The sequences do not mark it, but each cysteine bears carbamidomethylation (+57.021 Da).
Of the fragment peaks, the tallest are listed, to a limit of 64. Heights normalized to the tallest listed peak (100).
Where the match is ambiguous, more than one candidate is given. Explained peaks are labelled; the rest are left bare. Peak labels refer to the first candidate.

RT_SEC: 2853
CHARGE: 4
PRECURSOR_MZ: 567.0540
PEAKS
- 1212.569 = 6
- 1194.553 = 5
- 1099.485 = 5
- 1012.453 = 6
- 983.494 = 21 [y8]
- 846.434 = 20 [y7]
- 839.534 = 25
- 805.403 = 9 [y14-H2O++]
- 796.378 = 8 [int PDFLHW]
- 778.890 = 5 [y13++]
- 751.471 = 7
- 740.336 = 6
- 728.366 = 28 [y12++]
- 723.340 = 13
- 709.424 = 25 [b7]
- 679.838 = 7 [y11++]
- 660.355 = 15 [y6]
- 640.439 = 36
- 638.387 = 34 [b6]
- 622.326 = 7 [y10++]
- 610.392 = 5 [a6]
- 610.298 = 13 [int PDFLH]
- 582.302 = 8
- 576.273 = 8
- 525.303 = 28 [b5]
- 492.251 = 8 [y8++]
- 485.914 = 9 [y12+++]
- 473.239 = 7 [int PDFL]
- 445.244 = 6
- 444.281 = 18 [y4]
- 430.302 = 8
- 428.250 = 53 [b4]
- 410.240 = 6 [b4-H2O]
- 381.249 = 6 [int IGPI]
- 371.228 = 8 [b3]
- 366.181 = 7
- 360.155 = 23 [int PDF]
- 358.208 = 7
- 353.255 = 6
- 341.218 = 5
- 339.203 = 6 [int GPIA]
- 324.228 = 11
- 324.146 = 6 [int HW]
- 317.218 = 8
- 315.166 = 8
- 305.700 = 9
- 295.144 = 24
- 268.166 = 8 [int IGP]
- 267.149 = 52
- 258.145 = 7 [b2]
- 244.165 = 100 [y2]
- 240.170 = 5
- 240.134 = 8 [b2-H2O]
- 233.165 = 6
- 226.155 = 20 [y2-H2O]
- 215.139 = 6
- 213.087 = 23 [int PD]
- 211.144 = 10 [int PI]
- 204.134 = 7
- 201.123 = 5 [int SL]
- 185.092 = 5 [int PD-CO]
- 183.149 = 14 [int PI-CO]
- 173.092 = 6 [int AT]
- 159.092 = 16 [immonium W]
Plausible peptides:
* KEIGPIATPDFLHWTDSLPK | 99%
Modified residues: none
Elemental formula: C106H161N25O30
Mass error: +1.2 ppm
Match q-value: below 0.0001
Protein: Acetyl-coenzyme A synthetase (acs, B6EN99)
Location: 585-604
Order taken from the database: K1-E2, F11-L12, T15-D16, S17-L18, P19-K20
Another precursor seems to contribute: FFAQPILLGK (2+), giving y2 at 204.134, b2 at 295.144, y3 at 317.218, b3 at 366.181, y4 at 430.302, y6 at 640.439, y8 at 839.534

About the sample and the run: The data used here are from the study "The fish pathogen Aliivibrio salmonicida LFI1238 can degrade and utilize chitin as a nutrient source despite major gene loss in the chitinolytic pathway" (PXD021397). The sample was taken from Aliivibrio salmonicida LFI1238. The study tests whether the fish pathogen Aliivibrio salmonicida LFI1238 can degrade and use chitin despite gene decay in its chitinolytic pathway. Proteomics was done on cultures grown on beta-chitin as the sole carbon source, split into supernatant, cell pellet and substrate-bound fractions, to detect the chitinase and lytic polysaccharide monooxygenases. The digest was prepared with trypsin. Precursors were fragmented using HCD; instrument: Q Exactive.